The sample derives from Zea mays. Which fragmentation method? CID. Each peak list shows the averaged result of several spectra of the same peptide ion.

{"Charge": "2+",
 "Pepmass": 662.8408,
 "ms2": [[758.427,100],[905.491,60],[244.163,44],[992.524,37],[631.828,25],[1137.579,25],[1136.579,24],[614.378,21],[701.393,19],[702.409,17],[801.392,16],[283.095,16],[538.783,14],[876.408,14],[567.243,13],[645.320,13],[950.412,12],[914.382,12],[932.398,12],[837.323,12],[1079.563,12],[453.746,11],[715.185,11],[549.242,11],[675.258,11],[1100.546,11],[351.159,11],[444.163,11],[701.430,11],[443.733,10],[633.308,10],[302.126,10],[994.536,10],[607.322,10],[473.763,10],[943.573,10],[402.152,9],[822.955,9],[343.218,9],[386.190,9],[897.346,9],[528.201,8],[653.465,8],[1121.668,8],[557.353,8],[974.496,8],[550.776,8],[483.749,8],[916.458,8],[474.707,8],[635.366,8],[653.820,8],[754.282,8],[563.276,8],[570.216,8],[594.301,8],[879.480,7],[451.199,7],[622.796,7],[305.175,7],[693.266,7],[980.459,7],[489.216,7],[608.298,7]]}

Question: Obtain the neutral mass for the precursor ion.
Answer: That works out to 1323.667 Da: (m/z − 1.00728) × 2.

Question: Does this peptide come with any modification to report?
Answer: None.

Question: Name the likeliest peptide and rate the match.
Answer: TSGSSFGSGSLIPK
Reliability: 99%

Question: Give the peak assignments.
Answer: 758.427 = y(8), 905.491 = y(9), 244.163 = y(2), 992.524 = y(10), 1137.579 = y(12) isotope, 1136.579 = y(12), 614.378 = y(6), 567.243 = b(6), 950.412 = b(11)-H2O, 837.323 = b(10)-H2O, 1079.563 = y(11), 701.430 = y(7), 402.152 = b(5)-H2O, 557.353 = y(5), 974.496 = y(10)-H2O, 653.820 = precursor-H2O++, 693.266 = b(8)-H2O

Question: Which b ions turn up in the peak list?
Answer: b6.

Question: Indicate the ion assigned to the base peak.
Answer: The peak at m/z 758.427 is y(8): the last 8 residues (GSGSLIPK), charge 1+.

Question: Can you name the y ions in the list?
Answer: y2, y5, y6, y7, y8, y9, y10, y11 and y12.

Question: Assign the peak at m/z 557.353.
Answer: Identity of m/z 557.353: y(5) - the last 5 residues (SLIPK), charge 1+.